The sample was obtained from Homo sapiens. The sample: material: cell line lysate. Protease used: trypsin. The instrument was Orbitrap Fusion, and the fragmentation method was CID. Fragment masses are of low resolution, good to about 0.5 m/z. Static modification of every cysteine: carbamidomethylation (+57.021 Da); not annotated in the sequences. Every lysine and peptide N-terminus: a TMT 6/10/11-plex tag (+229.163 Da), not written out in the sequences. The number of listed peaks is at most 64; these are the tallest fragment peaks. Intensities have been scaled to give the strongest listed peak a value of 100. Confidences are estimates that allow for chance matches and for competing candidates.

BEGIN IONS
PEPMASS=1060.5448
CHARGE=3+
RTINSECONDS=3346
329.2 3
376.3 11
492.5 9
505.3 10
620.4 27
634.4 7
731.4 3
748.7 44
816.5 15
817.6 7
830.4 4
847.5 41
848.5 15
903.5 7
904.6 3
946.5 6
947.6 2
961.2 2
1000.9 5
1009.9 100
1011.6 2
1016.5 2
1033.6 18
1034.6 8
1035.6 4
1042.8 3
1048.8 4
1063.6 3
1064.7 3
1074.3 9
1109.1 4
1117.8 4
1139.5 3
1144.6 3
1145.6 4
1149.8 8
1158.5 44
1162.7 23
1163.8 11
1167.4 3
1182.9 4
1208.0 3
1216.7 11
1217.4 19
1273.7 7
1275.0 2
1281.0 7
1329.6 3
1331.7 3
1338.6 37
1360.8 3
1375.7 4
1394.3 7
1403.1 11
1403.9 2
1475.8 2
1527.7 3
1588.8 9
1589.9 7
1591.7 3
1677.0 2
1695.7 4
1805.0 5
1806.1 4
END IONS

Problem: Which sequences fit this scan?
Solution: {"VYQPVSCPLSDLSENVESVVNEEK": 0.99}

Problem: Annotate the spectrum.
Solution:
mz,ion
376.3,y1
505.3,y2
634.4,y3
847.5,y5
946.5,y6
1033.6,y7
1162.7,y8
1375.7,y10
1591.7,y12
329.2,b1
492.5,b2
620.4,b3
816.5,b5
903.5,b6
1063.6,b7
1273.7,b9
1360.8,b10
1475.8,b11
1588.8,b12
1805.0,b14
1009.9,b16++
1074.3,b17++
1117.8,b18++
1216.7,b20++
1338.6,b22++
1403.1,b23++
731.4,y4-NH3
1016.5,y7-NH3
1144.6,y8-H2O
1145.6,y8-NH3
1158.5,b19-H2O++
817.6,b5 isotope
848.5,y5 isotope
904.6,b6 isotope
947.6,y6 isotope
1034.6,y7 isotope
1163.8,y8 isotope
1589.9,b12 isotope
1806.1,b14 isotope